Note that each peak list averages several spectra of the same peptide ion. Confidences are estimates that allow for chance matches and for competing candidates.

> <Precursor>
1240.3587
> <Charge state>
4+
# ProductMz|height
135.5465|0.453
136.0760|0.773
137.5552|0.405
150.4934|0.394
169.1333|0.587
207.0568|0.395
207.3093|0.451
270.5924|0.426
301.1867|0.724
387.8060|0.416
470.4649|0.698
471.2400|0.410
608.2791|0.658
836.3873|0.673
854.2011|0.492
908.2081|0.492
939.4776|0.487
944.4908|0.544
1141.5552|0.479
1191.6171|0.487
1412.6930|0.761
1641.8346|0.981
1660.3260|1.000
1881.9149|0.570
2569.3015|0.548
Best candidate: GHGQEVVETLAQYAGVPVWN[Deamidated]GLTN[Deamidated]EFHPTQLLADLMTMQEHLPGK (prob. 60%)
Fragment assignments:
  301.1867 y3
  939.4776 y8
  1660.3260 y29^2
  608.2791 b6
  836.3873 b8
  1412.6930 b13
  136.0760 immonium Y

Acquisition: The sample comes from Escherichia coli. Ions fragmented via HCD.